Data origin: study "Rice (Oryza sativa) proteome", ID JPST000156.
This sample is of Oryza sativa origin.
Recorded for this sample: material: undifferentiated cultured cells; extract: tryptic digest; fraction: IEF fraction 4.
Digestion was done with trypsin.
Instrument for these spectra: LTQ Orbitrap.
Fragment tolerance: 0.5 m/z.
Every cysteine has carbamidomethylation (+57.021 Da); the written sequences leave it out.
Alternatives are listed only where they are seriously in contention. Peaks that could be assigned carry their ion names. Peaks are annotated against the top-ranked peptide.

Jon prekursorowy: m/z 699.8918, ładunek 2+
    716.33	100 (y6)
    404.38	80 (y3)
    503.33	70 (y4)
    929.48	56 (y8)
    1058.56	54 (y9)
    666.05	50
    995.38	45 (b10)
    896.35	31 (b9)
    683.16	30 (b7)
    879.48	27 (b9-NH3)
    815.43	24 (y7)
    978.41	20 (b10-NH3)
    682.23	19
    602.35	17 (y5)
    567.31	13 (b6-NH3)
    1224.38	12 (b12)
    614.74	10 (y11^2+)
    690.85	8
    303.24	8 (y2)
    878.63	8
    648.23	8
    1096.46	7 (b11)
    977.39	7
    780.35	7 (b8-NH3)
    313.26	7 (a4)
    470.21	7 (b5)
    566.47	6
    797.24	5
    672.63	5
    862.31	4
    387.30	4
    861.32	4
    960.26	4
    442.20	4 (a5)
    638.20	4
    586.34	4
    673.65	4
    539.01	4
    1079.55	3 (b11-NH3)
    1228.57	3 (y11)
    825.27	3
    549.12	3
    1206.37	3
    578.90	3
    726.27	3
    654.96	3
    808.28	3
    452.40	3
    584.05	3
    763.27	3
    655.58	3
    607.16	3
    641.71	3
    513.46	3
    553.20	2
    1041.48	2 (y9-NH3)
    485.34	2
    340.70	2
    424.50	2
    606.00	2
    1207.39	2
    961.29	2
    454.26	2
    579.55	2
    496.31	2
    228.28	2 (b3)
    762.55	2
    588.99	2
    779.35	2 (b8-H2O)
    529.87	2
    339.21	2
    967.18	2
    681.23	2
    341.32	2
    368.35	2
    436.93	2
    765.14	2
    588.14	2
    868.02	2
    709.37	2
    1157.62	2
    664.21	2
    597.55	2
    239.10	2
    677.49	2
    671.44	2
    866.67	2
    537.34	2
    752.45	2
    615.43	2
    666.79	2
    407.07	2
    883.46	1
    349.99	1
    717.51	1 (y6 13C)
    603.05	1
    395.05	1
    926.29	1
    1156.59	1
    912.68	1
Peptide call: GLGLENVNVVTQR (confidence 0.99)
Monoisotopic mass: 1397.7627 Da | Explained intensity: 71% | Bond coverage: 11 of 12 | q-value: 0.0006 | Observed mass: 1397.769 Da | Order not fixed by the main ion series: G1-L2